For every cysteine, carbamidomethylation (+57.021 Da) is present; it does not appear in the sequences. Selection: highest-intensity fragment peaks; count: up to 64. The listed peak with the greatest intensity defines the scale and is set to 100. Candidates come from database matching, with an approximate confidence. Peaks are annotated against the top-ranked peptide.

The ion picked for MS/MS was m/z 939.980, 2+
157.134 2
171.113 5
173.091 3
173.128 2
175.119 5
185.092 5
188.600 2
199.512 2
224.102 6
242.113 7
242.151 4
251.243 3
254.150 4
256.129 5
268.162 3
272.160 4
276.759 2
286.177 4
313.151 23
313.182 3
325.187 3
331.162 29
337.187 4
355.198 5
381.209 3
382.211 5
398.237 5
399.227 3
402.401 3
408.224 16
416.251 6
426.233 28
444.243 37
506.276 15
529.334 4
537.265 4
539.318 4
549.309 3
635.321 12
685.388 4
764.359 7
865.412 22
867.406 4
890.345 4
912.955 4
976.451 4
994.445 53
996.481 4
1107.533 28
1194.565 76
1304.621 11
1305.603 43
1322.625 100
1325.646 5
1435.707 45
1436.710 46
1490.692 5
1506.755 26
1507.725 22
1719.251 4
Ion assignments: b2 171.113; int(TA) 173.091; y1 175.119; int(IQ) 242.151; b3-H2O 254.150; b3 272.160; int(TAI) 286.177; int(GTTA) 331.162; b4-H2O 355.198; a5 416.251; b5-H2O 426.233; b5 444.243; y4 506.276; b6-H2O 539.318; y5 635.321; b7 685.388; y6 764.359; y7 865.412; y8-H2O 976.451; y8 994.445; y9 1107.533; y10 1194.565; y11-H2O 1304.621; y11-NH3 1305.603; y11 1322.625; y12 1435.707; y12 13C 1436.710; y13 1506.755
Hits:
#1 IGTTAIQSIETEESMIR	99%
Elemental formula: C78H135N21O30S; Monoisotopic mass: 1877.9404 Da; From protein: Protein-tyrosine phosphatase 2 (Bd1204, Q6MNP0); Species: Bdellovibrio bacteriovorus; Measured neutral mass: 1877.945 Da

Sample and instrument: Experimental condition: organism: Bdellovibrio bacteriovorus; material: cells; extract: whole cell extract; method: Q Exactive, HCD, 120 min gradient. Protein cleavage by trypsin. Peptide fragmentation: HCD.